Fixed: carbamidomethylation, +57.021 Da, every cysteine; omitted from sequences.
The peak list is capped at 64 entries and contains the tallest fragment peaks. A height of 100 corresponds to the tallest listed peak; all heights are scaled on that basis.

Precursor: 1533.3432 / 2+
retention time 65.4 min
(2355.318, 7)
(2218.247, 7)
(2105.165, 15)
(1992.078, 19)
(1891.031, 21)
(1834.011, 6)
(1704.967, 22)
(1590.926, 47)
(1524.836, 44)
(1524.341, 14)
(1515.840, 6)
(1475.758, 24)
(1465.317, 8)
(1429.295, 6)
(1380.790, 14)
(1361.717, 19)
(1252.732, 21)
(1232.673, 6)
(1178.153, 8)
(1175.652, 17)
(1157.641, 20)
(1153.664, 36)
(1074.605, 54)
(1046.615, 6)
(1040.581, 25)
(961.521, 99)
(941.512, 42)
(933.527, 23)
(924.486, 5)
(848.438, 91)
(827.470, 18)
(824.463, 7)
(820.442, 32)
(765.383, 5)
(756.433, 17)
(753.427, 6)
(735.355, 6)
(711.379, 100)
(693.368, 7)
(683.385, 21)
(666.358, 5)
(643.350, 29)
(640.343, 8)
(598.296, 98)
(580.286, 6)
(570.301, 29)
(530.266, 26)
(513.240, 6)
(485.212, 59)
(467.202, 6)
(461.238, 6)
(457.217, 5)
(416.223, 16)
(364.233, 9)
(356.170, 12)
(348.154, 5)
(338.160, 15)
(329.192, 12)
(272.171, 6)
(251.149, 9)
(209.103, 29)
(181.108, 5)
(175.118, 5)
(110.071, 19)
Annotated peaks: 110.071 -> imm H; 175.118 -> y1; 181.108 -> a2; 209.103 -> b2; 251.149 -> int IH; 272.171 -> y2; 329.192 -> y3; 338.160 -> b3-H2O; 348.154 -> int AFE; 356.170 -> b3; 364.233 -> int IIH; 416.223 -> y4; 457.217 -> a4; 461.238 -> int AFEI; 467.202 -> b4-H2O; 485.212 -> b4; 513.240 -> y5-NH3; 530.266 -> y5; 570.301 -> a5; 580.286 -> b5-H2O; 598.296 -> b5; 643.350 -> y6; 683.385 -> a6; 693.368 -> b6-H2O; 711.379 -> b6; 756.433 -> y7; 820.442 -> a7; 827.470 -> y8; 848.438 -> b7; 924.486 -> y9-NH3; 933.527 -> a8; 941.512 -> y9; 961.521 -> b8; 1040.581 -> y10; 1046.615 -> a9; 1074.605 -> b9; 1153.664 -> y11; 1157.641 -> b10-H2O; 1175.652 -> b10; 1178.153 -> y22(2+); 1232.673 -> b11; 1252.732 -> y12; 1361.717 -> b12; 1380.790 -> y13; 1429.295 -> y26(2+); 1475.758 -> b13; 1524.341 -> parent-H2O(2+); 1524.836 -> parent-NH3(2+); 1590.926 -> y15; 1704.967 -> y16; 1834.011 -> y17; 1891.031 -> y18; 1992.078 -> y19; 2105.165 -> y20; 2218.247 -> y21; 2355.318 -> y22
Top candidate: HAFEIIHLLTGENPLQVLVNAIINSGPR
Assignment confidence: firm
Modified residues: none; Share of listed intensity explained: 96%; Cleavages seen: 25 of 27; Protein: Small ribosomal subunit protein uS7 (RPS5, P46782); Location: 95-122; Protein's organism: Homo sapiens; Precursor neutral mass: 3064.672 Da

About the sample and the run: The sample derives from Homo sapiens. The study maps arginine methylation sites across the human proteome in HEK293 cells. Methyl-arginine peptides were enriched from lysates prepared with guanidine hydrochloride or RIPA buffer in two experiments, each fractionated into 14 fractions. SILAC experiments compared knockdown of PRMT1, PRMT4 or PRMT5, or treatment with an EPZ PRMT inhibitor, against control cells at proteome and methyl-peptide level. Protease used: trypsin. Fragmentation was carried out by HCD.